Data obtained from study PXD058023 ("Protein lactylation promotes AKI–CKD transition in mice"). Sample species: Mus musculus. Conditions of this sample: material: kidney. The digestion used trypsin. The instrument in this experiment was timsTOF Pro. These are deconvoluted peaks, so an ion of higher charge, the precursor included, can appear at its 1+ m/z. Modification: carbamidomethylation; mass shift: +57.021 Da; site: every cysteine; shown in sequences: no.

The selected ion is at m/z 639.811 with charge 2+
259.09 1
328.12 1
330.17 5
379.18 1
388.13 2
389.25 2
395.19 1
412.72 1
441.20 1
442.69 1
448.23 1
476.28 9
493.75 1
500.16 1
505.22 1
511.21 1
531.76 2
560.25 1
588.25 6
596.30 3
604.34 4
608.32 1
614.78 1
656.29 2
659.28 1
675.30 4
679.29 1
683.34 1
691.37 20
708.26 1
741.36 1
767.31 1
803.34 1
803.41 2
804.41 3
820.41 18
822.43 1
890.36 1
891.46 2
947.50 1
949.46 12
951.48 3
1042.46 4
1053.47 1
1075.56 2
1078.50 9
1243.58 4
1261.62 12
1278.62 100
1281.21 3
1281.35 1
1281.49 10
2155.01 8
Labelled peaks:
389.25: y2
476.28: y3
604.34: y4
691.37: y5
820.41: y6
949.46: y7
1078.50: y8
596.30: y9^2
330.17: b3
588.25: b5
803.34: b7
890.36: b8
441.20: b4-H2O
560.25: a5
Assignment: SLEEESQSK[+86.0368]R (prob. 90%)
Mods: hydroxyisobutyrylation on K9
Molecular formula: C51H87N15O23
Intensity explained: 33%
Bonds covered: 8 of 9
Protein match: Periplakin (Ppl, Q9R269)
Location: 1521-1530
Taxon: Mus musculus
Residues the ladder does not order: K9-R10